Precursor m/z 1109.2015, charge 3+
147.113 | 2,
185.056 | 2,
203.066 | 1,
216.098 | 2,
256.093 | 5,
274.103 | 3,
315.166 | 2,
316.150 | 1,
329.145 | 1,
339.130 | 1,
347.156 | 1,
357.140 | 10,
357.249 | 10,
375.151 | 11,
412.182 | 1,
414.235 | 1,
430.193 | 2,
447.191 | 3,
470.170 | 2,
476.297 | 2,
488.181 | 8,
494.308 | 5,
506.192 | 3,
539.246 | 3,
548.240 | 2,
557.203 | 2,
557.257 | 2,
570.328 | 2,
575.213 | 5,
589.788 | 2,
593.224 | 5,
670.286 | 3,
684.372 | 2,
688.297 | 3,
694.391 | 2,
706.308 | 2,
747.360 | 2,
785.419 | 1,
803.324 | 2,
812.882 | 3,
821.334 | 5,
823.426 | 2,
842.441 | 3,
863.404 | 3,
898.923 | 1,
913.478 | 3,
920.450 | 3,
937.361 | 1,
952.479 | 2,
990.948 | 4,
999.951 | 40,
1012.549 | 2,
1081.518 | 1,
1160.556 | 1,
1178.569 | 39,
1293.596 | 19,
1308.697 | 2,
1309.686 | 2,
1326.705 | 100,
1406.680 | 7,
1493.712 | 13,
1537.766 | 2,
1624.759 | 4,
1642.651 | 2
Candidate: YNGTLVHEVWKDSATMSLDPEEEAEHPIK (0.90)
Molecular formula: C146H221N37O50S
Matched intensity: 49%
From protein: Protein-glutamine gamma-glutamyltransferase E (TGM3, Q08188)
Location: 526-554
Organism: Homo sapiens
Measured neutral mass: 3324.583 Da
Ions assigned: 147.113 y1; 185.056 int(DS-H2O); 203.066 int(DS); 256.093 int(DSA-H2O); 274.103 int(DSA); 316.150 int(SLD); 357.249 y3; 375.151 int(DSAT); 447.191 int(MSLD); 476.297 y4-H2O; 494.308 y4; 589.788 y10^2; 694.391 y6; 747.360 y13^2; 812.882 y14^2; 823.426 y7; 863.404 y15^2; 898.923 y16^2; 952.479 y8; 990.948 y18-H2O^2; 999.951 y18^2; 1081.518 y9; 1160.556 y10-H2O; 1178.569 y10; 1293.596 y11; 1406.680 y12; 1493.712 y13; 1624.759 y14

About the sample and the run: The biological source of the sample is Homo sapiens. Sample details: material: saliva; clinical group: healthy; fraction: 1. The technique used to fragment the peptides was HCD.